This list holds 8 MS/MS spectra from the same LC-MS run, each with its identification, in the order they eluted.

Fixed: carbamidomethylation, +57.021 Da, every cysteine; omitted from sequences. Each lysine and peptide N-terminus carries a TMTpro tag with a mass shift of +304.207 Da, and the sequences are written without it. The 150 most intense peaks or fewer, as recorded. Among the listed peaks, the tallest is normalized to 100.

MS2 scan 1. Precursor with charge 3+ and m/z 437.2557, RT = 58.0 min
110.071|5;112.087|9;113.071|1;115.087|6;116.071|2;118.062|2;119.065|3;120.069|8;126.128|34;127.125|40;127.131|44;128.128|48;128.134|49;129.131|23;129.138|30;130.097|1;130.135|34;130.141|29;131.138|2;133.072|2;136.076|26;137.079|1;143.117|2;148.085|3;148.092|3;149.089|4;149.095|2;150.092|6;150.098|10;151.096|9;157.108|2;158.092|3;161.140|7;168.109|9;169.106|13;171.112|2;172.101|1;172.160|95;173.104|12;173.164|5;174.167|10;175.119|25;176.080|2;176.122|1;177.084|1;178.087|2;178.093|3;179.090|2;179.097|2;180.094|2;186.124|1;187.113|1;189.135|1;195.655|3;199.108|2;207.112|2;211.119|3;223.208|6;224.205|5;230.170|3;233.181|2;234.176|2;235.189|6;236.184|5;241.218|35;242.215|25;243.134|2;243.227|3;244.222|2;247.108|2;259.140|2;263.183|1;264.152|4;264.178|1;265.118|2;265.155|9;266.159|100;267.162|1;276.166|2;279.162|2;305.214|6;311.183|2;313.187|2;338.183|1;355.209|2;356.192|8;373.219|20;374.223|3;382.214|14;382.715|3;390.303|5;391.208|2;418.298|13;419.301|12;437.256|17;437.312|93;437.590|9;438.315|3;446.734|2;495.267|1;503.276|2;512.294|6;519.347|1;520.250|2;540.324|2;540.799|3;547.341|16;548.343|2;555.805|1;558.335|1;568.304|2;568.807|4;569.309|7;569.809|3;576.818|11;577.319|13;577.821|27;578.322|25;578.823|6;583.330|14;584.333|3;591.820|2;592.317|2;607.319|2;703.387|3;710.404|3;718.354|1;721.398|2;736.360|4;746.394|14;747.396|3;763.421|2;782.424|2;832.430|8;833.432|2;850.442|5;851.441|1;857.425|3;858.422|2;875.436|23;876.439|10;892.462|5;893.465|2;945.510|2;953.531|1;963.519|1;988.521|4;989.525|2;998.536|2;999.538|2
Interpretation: IEYARPTR
Certainty: 0.99
Modifications: only the fixed ones; Elemental formula: C52[13C]7H97N15[15N]2O16; Theoretical neutral mass: 1308.7475 Da; Matched intensity: 45%; Bonds covered: 6 of 7
Ions assigned:
128.134  reporter
128.128  reporter
127.131  reporter
127.125  reporter
130.135  reporter
126.128  reporter
129.138  reporter
130.141  reporter
136.076  imm. Y
175.119  y1
875.436  y7-NH3
129.131  reporter
373.219  y3
437.256  precursor+++
547.341  b2
382.214  y6++
746.394  y6-NH3
583.330  y5-NH3
418.298  b1
876.439  y7-NH3 M+1
437.590  precursor+++ M+1
112.087  imm. R-NH3
356.192  y3-NH3
305.214  tag ion
512.294  y4-NH3
892.462  y7
390.303  a1
747.396  y6-NH3 M+1
710.404  b3
382.715  y6++ M+1
584.333  y5-NH3 M+1
158.092  y1-NH3
374.223  y3 M+1
763.421  y6
446.734  y7++
520.250  internal EYAR
548.343  b2 M+1
355.209  y3-H2O
276.166  y2
391.208  internal YAR
157.108  y1-H2O
259.140  y2-NH3
893.465  y7 M+1
131.138  reporter
187.113  y3++
519.347  a2
137.079  imm. Y M+1
176.122  y1 M+1

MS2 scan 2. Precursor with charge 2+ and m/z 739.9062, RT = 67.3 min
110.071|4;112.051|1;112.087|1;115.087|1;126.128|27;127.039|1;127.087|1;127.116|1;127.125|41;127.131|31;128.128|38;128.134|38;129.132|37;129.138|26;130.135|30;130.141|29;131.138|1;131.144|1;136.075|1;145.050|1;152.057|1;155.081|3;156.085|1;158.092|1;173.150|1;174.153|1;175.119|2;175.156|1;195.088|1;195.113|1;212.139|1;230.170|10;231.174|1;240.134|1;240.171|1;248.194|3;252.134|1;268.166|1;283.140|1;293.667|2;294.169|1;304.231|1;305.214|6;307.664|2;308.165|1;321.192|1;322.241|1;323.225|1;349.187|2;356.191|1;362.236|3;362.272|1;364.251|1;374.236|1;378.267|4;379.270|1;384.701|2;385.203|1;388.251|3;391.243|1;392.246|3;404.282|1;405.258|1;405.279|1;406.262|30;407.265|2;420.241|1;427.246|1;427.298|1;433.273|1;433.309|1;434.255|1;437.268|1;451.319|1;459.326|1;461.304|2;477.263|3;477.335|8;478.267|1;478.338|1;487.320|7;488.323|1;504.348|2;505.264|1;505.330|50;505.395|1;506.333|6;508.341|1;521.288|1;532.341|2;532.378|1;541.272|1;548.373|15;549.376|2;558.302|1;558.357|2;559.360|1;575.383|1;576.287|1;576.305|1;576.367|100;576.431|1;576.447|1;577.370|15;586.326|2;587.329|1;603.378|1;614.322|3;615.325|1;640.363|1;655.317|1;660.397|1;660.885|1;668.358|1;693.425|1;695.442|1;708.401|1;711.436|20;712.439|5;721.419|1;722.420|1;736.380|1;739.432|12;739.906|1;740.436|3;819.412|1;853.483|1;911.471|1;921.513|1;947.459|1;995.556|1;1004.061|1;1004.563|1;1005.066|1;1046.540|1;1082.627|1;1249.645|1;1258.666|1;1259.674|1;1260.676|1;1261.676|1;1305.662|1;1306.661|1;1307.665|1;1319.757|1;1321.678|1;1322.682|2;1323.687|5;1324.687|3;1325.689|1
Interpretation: QVQFNPGQTR
Certainty: 0.90
Modifications: only the fixed ones; Elemental formula: C58[13C]7H104N18[15N]2O19; Theoretical neutral mass: 1477.7962 Da; Matched intensity: 45%; Bonds covered: 5 of 9
Ions assigned:
127.125  reporter
128.128  reporter
128.134  reporter
129.132  reporter
127.131  reporter
130.135  reporter
130.141  reporter
126.128  reporter
129.138  reporter
305.214  tag ion
504.348  a2
175.119  y1
532.341  b2
131.138  reporter
433.273  b1
739.906  precursor++
660.397  b3
558.302  y5
131.144  reporter
1046.540  y9
541.272  y5-NH3
405.279  a1
158.092  y1-NH3
921.513  b5
947.459  y8
655.317  y6-NH3
112.087  imm. R-NH3
819.412  y7

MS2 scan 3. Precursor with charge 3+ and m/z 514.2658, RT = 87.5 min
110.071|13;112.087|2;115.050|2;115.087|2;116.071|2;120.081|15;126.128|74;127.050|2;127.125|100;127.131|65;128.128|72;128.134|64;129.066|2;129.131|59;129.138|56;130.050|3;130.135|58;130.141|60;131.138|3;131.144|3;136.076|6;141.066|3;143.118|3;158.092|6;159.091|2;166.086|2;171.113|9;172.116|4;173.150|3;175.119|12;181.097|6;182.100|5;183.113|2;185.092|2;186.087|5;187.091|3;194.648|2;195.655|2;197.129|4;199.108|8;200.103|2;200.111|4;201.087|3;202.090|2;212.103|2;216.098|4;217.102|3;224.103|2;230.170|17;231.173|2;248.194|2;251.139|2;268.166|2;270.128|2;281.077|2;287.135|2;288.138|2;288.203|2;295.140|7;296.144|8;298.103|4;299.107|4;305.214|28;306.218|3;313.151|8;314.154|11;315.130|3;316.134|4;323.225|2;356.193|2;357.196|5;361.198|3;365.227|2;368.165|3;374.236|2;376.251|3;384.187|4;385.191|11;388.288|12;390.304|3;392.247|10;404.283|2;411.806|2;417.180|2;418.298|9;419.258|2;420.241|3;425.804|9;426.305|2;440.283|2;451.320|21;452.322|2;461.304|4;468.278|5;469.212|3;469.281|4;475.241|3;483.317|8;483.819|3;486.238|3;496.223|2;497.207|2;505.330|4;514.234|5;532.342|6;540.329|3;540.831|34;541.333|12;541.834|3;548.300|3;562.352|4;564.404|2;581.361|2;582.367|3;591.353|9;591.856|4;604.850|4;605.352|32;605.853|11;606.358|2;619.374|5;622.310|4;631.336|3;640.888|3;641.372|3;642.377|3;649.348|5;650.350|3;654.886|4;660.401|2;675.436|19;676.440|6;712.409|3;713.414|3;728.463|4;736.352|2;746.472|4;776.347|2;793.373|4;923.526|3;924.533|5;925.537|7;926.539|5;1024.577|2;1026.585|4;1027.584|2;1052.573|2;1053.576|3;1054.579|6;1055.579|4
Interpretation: SLGGEGNFNWR
Certainty: 0.90
Modifications: only the fixed ones; Elemental formula: C62[13C]7H102N18[15N]2O20; Theoretical neutral mass: 1539.7755 Da; Matched intensity: 55%; Bonds covered: 10 of 10
Ions assigned:
127.125  reporter
126.128  reporter
128.128  reporter
127.131  reporter
128.134  reporter
130.141  reporter
129.131  reporter
130.135  reporter
129.138  reporter
305.214  tag ion
120.081  imm. F
175.119  y1
392.247  b1
158.092  y1-NH3
619.374  b4
562.352  b3
793.373  y6
505.330  b2
622.310  y4
131.138  reporter
306.218  tag ion M+1
131.144  reporter
361.198  y2
475.241  y3
112.087  imm. R-NH3
159.091  imm. W
776.347  y6-NH3
736.352  y5

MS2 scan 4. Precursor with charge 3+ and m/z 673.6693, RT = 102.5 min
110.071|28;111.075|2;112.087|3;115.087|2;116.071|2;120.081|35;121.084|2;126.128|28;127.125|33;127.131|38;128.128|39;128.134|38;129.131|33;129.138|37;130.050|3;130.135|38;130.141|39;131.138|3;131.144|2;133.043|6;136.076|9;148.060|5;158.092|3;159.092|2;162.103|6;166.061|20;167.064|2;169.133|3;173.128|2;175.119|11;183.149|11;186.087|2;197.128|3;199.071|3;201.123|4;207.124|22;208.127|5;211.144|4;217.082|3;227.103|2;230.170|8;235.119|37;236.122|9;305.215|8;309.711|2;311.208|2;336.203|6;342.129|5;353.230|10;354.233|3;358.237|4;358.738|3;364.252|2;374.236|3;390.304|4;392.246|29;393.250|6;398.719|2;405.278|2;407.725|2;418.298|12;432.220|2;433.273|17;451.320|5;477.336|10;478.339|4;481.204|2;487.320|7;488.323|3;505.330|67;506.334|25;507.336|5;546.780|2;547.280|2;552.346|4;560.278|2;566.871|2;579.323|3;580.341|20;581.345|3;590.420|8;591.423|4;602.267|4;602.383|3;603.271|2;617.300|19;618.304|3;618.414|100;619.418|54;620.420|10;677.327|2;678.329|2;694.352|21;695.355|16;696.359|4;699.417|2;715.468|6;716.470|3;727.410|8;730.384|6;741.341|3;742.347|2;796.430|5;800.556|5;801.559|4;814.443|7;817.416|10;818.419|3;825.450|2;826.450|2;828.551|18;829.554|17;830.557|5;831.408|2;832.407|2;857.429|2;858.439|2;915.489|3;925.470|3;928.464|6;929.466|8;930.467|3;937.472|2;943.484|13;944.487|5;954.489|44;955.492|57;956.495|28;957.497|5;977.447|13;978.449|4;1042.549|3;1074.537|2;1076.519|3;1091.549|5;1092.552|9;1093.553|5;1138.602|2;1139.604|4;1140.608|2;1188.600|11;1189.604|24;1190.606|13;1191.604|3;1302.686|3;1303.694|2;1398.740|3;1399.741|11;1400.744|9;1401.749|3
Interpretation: QFFSEVCSLGQQER
Certainty: 0.99
Modifications: only the fixed ones; Elemental formula: C81[13C]7H136N22[15N]2O28S; Theoretical neutral mass: 2017.9852 Da; Matched intensity: 36%; Bonds covered: 12 of 13
Ions assigned:
130.141  reporter
128.128  reporter
127.131  reporter
128.134  reporter
130.135  reporter
129.138  reporter
120.081  imm. F
129.131  reporter
127.125  reporter
126.128  reporter
580.341  b2
617.300  y5
433.273  b1
977.447  y8
943.484  b5
175.119  y1
817.416  y7
305.215  tag ion
727.410  b3
814.443  b4
133.043  imm. C(cam)
730.384  y6
796.430  b4-H2O
944.487  b5 M+1
978.449  y8 M+1
552.346  a2
112.087  imm. R-NH3
1076.519  y9
818.419  y7 M+1
618.304  y5 M+1
581.345  b2 M+1
131.138  reporter
1042.549  b6
158.092  y1-NH3
925.470  b5-H2O
915.489  a5
432.220  y3
699.417  a3
560.278  y4
131.144  reporter
405.278  a1
121.084  imm. F M+1
Likely co-fragmented peptide: SIIPLPHPVRPEDIE, 3+, precursor 672.72. Ions: y1 148.060, b2 505.330, y5 602.267, b3 618.414, b4 715.468, b5 828.551, y8 954.489, y9 1091.549, y10 1188.600, y12 1398.740

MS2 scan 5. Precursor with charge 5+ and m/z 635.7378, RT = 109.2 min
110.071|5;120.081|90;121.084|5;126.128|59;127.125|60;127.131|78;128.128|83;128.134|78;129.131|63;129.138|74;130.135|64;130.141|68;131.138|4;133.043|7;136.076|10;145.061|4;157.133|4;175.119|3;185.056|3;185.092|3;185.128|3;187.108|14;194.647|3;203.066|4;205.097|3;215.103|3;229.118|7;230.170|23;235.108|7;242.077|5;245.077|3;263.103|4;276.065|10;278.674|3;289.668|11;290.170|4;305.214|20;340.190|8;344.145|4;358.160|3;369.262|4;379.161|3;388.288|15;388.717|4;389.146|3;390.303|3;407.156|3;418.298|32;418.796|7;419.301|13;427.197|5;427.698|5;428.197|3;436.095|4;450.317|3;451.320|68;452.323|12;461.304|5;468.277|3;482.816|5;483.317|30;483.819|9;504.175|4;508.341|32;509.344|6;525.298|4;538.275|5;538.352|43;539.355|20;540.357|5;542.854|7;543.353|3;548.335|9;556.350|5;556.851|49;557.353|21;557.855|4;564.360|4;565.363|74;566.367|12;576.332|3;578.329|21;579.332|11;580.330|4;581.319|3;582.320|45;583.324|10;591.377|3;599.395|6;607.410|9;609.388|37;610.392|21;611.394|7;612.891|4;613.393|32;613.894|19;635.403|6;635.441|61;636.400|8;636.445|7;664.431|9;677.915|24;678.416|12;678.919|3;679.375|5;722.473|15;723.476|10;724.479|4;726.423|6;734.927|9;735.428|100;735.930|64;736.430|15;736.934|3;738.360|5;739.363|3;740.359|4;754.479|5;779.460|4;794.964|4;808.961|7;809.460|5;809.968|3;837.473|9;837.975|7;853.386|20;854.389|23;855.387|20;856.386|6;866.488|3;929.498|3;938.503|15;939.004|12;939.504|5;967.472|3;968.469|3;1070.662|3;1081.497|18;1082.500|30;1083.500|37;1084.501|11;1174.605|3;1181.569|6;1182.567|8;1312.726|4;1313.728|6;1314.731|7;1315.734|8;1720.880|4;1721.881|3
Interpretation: YGGPPPDSVYSGQQPSVGTEIFVGK
Certainty: 0.90
Modifications: only the fixed ones; Elemental formula: C132[13C]14H222N30[15N]4O44; Theoretical neutral mass: 3173.6530 Da; Matched intensity: 40%; Bonds covered: 9 of 24
Ions assigned:
120.081  imm. F
128.128  reporter
127.131  reporter
128.134  reporter
129.138  reporter
451.320  y1
130.141  reporter
130.135  reporter
129.131  reporter
127.125  reporter
126.128  reporter
582.320  b3
508.341  y2
305.214  tag ion
452.323  y1 M+1
583.324  b3 M+1
136.076  imm. Y
607.410  y3
509.344  y2 M+1
121.084  imm. F M+1
679.375  b4
754.479  y4
525.298  b2
131.138  reporter
1174.605  b9
468.277  b1

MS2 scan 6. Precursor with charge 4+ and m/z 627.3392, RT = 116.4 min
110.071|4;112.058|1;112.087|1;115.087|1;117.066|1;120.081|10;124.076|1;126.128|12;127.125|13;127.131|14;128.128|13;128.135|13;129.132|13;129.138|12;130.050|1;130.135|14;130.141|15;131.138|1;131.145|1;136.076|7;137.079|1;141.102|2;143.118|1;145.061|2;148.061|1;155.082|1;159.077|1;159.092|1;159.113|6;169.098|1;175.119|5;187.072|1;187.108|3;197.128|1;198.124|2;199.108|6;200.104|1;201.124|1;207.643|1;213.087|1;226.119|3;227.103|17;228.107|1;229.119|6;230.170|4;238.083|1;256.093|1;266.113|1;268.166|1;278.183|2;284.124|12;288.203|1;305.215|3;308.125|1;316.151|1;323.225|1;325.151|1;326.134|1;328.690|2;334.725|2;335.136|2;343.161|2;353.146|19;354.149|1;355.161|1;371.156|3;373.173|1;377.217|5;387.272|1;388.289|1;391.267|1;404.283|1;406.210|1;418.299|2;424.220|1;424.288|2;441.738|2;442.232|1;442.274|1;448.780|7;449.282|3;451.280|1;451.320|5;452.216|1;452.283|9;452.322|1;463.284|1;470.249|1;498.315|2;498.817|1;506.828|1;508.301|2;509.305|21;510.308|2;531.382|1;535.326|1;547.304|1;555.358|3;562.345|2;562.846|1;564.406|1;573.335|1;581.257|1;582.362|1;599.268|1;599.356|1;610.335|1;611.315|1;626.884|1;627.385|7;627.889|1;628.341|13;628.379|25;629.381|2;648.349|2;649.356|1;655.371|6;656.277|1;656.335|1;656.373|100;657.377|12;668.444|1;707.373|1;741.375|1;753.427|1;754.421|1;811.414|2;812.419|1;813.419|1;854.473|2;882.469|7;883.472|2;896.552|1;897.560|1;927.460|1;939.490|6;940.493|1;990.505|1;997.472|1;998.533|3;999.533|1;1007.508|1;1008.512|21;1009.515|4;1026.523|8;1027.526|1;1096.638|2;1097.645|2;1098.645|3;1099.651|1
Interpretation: LHIIDVQLSDAGEYTCVLR
Certainty: 0.90
Modifications: only the fixed ones; Elemental formula: C104[13C]7H181N27[15N]2O34S; Theoretical neutral mass: 2505.3222 Da; Matched intensity: 30%; Bonds covered: 14 of 18
Ions assigned:
130.141  reporter
127.131  reporter
130.135  reporter
127.125  reporter
128.135  reporter
129.132  reporter
128.128  reporter
126.128  reporter
129.138  reporter
136.076  imm. Y
448.780  b5++
175.119  y1
110.071  imm. H
305.215  tag ion
449.282  b5++ M+1
555.358  b2
334.725  b3++
648.349  y5
811.414  y6
562.345  b7++
278.183  b2++
418.299  b1
498.315  b6++
288.203  y2
547.304  y4
391.267  b4++
812.419  y6 M+1
137.079  imm. Y M+1
997.472  y8
498.817  b6++ M+1
668.444  b3
896.552  b5
562.846  b7++ M+1
813.419  y6 M+2
131.145  reporter
406.210  y6++
649.356  y5 M+1
131.138  reporter
387.272  y3
112.087  imm. R-NH3
897.560  b5 M+1

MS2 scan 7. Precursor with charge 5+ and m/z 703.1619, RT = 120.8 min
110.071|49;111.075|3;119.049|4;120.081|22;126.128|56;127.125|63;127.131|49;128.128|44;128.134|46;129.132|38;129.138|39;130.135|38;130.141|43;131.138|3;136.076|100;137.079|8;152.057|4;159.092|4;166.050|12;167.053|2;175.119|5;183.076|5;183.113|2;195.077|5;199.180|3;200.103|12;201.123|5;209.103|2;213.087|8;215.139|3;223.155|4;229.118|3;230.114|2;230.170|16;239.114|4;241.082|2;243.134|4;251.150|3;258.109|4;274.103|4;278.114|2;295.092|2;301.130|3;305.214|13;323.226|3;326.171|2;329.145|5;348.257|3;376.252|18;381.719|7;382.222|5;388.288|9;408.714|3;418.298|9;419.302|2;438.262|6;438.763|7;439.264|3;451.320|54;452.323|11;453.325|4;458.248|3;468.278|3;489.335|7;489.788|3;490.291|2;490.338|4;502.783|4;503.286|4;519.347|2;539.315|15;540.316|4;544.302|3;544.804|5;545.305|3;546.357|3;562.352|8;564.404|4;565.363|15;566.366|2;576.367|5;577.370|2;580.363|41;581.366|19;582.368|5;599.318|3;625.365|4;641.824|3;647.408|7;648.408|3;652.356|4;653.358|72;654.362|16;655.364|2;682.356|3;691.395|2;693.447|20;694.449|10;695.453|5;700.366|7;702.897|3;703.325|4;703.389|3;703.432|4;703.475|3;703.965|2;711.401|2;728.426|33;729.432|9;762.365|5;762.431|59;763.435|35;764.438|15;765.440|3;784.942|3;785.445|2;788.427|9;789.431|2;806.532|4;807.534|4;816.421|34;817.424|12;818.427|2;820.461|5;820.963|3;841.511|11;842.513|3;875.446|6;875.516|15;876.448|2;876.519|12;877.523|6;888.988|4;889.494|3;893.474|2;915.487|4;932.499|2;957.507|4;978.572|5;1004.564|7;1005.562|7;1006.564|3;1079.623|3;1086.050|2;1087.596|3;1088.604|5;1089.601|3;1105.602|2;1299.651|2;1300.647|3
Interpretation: AYNYVAQEVDDYHAFQTLTHIYNK
Certainty: 0.99
Modifications: only the fixed ones; Elemental formula: C149[13C]14H237N35[15N]4O47; Theoretical neutral mass: 3510.7705 Da; Matched intensity: 65%; Bonds covered: 15 of 23
Ions assigned:
136.076  imm. Y
653.358  b3
127.125  reporter
126.128  reporter
451.320  y1
127.131  reporter
110.071  imm. H
128.134  reporter
128.128  reporter
130.141  reporter
129.138  reporter
129.132  reporter
130.135  reporter
816.421  b4
728.426  y3
120.081  imm. F
376.252  b1
654.362  b3 M+1
539.315  b2
565.363  y2
305.214  tag ion
817.424  b4 M+1
200.103  internal AQ
841.511  y4
452.323  y1 M+1
788.427  a4
729.432  y3 M+1
137.079  imm. Y M+1
201.123  internal EV-CO
978.572  y5
329.145  internal AQE
820.461  y11++
540.316  b2 M+1
625.365  a3
223.155  internal HI-CO
239.114  internal TH
888.988  y12++
453.325  y1 M+2
915.487  b5
258.109  internal QE
784.942  y10++
820.963  y11++ M+1
889.494  y12++ M+1
842.513  y4 M+1
131.138  reporter
111.075  imm. H M+1
215.139  internal TL
1079.623  y6
251.150  internal HI
348.257  a1
489.788  y5++
301.130  internal YH
229.118  internal EV
818.427  b4 M+2
490.291  y5++ M+1
711.401  y9++
655.364  b3 M+2
789.431  a4 M+1
566.366  y2 M+1
785.445  y10++ M+1
230.114  internal QT
209.103  internal HA
278.114  internal YN

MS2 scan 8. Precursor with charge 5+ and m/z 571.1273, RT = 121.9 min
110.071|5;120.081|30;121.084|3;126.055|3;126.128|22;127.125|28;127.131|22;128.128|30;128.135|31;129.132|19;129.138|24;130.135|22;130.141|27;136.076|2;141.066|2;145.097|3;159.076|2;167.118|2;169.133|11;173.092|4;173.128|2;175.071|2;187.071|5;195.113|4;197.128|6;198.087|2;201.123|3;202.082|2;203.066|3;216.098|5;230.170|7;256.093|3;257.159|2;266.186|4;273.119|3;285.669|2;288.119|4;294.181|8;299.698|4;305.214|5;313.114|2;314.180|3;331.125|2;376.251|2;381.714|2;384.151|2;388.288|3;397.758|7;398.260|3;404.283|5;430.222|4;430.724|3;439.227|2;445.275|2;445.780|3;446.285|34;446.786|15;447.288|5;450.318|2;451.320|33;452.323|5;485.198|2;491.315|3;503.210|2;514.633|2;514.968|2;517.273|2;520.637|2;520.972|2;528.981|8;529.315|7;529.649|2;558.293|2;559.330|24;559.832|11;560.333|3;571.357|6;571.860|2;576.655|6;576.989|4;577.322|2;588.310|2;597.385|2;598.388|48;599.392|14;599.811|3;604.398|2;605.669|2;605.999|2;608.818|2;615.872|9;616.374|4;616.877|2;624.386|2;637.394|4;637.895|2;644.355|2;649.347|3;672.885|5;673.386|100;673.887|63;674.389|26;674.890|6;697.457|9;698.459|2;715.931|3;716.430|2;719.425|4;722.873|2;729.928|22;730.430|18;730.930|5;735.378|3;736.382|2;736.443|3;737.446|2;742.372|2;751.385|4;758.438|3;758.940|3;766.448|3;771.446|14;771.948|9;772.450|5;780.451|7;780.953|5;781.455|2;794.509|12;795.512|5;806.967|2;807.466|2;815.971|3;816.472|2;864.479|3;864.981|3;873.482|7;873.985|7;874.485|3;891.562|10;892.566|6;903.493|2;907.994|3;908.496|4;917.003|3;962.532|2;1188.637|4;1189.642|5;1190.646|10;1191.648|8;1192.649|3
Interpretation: VSLERLDLDLTADSQPPVFK
Certainty: 0.99
Modifications: only the fixed ones; Elemental formula: C116[13C]14H213N27[15N]4O39; Theoretical neutral mass: 2850.5988 Da; Matched intensity: 82%; Bonds covered: 17 of 19
Ions assigned:
673.386  b9++
673.887  b9++ M+1
598.388  y2
446.285  y5++
451.320  y1
128.135  reporter
120.081  imm. F
128.128  reporter
127.125  reporter
130.141  reporter
674.389  b9++ M+2
129.138  reporter
559.330  b7++
126.128  reporter
729.928  b10++
127.131  reporter
130.135  reporter
129.132  reporter
730.430  b10++ M+1
446.786  y5++ M+1
599.392  y2 M+1
771.446  b11-H2O++
794.509  y4
559.832  b7++ M+1
169.133  internal PV-CO
891.562  y5
771.948  b11-H2O++ M+1
615.872  b8++
697.457  y3
294.181  internal PPV
873.482  b13++
397.758  y4++
780.451  b11++
873.985  b13++ M+1
674.890  b9++ M+3
197.128  internal PV
892.566  y5 M+1
730.930  b10++ M+2
452.323  y1 M+1
447.288  y5++ M+2
795.512  y4 M+1
187.071  internal AD
305.214  tag ion
780.953  b11++ M+1
404.283  b1
216.098  internal SQ
772.450  b11-H2O++ M+2
299.698  y2++
616.374  b8++ M+1
173.092  internal TA
908.496  b14-H2O++ M+1
288.119  internal TAD
195.113  internal PP
398.260  y4++ M+1
874.485  b13++ M+2
815.971  b12++
491.315  b2
560.333  b7++ M+2
203.066  internal DS
145.097  internal TA-CO
121.084  imm. F M+1
864.981  b13-H2O++ M+1
917.003  b14++
864.479  b13-H2O++
907.994  b14-H2O++
201.123  internal SL
781.455  b11++ M+2
198.087  internal SQ-H2O
175.071  internal DS-CO
816.472  b12++ M+1
698.459  y3 M+1
313.114  internal DSQ-H2O
445.275  b5++
159.076  internal AD-CO
604.398  b3
167.118  internal PP-CO
807.466  b12-H2O++ M+1
806.967  b12-H2O++
616.877  b8++ M+2
331.125  internal DSQ
173.128  internal SL-CO

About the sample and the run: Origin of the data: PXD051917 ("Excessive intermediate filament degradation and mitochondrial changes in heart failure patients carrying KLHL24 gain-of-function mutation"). The biological source of the sample is Homo sapiens. Digestion enzyme: trypsin. The instrument was Orbitrap Exploris 480, and the fragmentation method was HCD.